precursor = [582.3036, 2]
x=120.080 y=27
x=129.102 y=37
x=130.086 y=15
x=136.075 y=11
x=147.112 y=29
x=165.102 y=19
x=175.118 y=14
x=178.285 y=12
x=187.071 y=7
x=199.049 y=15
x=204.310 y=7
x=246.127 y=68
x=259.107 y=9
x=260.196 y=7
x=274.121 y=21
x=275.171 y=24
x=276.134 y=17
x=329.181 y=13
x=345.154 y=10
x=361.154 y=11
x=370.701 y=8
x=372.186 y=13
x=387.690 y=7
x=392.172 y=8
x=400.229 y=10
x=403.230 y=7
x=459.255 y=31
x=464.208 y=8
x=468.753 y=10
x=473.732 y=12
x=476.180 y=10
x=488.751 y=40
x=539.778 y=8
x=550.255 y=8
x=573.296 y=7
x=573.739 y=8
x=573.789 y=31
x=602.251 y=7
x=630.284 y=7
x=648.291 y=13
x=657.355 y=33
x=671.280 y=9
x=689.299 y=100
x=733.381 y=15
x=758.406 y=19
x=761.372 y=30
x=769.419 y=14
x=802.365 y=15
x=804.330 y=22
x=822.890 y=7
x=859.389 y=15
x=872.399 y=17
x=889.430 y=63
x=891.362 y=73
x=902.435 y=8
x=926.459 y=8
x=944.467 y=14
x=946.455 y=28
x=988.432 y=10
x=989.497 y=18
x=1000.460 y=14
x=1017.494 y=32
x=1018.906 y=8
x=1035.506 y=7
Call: RFC(+57.02)PSIQGAK
Assignment confidence: 99%
Mods: carbamidomethylation on C3 | Chemical formula: C50H82N16O14S | Theoretical neutral mass: 1162.5917 Da | Precursor error: +0.8 ppm | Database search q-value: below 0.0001 | From protein: F-box only protein 30 (FBXO30, Q8TB52) | Location: 568-577 | Order taken from the database: R1-C3, P4-S5
Assignments:
ion	m/z
b7	889.430
y1-H2O	129.102
b9	1017.494
precursor-NH3++	573.789
b6	761.372
y1	147.112
b8	946.455
F immonium	120.080
y3	275.171
a9	989.497
b7-NH3	872.399
a6	733.381
y1-NH3	130.086
b9-NH3	1000.460
b6-H2O++	372.186
b5	648.291
int. SIQ	329.181
b8++	473.732
b3	464.208
y4	403.230
b5-H2O	630.284
precursor-H2O++	573.296

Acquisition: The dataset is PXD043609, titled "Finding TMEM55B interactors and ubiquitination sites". The sample originates from Homo sapiens. Conditions of this sample: strain: U2OS; material: cells; genotype: overexpression of TMEM55B-GFP; extract: GFP immunoprecipitation, gel bands. The protein sample was treated with trypsin for digestion. Fragmentation: HCD; instrument: Orbitrap Fusion Lumos.